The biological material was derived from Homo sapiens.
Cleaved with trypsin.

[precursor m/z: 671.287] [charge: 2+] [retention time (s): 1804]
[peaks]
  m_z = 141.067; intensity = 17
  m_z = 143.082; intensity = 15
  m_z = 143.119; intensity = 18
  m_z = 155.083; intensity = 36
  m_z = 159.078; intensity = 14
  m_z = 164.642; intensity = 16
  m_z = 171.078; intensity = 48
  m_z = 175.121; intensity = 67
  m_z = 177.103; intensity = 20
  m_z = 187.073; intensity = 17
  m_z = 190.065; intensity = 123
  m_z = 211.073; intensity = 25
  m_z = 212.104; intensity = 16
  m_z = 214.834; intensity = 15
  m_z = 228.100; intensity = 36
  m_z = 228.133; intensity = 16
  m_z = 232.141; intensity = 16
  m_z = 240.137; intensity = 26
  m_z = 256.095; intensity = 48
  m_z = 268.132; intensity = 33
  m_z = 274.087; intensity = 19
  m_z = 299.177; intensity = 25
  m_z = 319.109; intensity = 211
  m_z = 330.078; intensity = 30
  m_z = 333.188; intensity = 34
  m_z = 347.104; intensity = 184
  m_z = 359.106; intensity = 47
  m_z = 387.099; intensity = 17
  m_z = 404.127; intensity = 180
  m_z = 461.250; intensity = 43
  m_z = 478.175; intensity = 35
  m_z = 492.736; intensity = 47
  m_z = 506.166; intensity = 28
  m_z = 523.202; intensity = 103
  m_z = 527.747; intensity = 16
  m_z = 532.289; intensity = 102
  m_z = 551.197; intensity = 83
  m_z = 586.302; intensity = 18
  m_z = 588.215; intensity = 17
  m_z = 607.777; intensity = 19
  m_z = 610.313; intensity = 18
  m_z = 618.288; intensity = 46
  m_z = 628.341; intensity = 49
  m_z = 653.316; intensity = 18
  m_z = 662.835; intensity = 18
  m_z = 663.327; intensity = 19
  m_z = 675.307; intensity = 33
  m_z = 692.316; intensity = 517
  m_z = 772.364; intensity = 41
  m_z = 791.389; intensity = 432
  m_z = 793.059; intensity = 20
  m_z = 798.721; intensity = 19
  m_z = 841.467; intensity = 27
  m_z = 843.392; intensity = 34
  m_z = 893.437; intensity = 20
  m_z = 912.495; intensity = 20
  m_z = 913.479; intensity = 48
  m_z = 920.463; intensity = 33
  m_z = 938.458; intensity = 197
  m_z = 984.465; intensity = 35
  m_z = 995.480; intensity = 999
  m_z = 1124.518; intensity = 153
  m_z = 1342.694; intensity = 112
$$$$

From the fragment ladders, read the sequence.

From precursor m/z 671.287 and charge 2+, the neutral mass comes to 1340.559 Da.

The y series goes from the C-terminus, and its starting value is water plus a proton (19.018):
y1 175.121: +156.103 = R
y2 232.141: +57.020 = G
y3 333.188: +101.047 = T
y4 461.250: +128.062 = Q
y5 532.289: +71.039 = A
y6 692.316: +160.027 = C(+57.02)
y7 791.389: +99.073 = V
y8 938.458: +147.069 = F
y9 995.480: +57.022 = G
y10 1124.518: +129.038 = E
Last y ion to whole peptide (MH+): 217.05 = C(+57.02) with the terminal +57.02

Start at 1.007 (a proton) and follow the b series from the N-terminus:
b2 347.104: +346.097 = a gap consistent with C(+57.02) + W
b3 404.127: +57.023 = G
b4 551.197: +147.070 = F

matched_peptide = (cam)-C(cam)EGFVC(cam)AQTGR; calculated_mass = 1340.560 Da.

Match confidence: probable, 90%
Marked peaks:
internal TG-H2O 141.067
internal TG 159.078
y1 175.121
internal EG 187.073
a1 190.065
y2 232.141
a2 319.109
y3 333.188
b2 347.104
b3 404.127
y4 461.250
a4 523.202
y5 532.289
b4 551.197
y6 692.316
y7 791.389
y8 938.458
y9 995.480
y10 1124.518